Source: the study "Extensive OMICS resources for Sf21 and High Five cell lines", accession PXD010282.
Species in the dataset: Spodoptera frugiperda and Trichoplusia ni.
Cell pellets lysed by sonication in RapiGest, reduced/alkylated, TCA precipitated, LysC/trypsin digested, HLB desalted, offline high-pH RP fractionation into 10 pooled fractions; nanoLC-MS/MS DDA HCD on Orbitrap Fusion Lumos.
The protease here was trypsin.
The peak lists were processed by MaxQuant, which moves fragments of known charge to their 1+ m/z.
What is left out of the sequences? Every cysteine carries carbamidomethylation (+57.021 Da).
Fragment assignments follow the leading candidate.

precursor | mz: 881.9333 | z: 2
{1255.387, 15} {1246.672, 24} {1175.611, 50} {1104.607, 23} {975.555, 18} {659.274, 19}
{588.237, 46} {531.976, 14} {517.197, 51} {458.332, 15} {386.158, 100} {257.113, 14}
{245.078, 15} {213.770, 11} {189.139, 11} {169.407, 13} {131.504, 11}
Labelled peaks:
* 386.158 = b3
* 517.197 = b4
* 1175.611 = y11
* 588.237 = b5
* 1246.672 = y12
* 1104.607 = y10
* 659.274 = b6
* 975.555 = y9
* 458.332 = y4
* 245.078 = internal-DE
* 257.113 = b2
Matches: {"(+27.99)-LDEMAAEMADSIVVLK": "low"}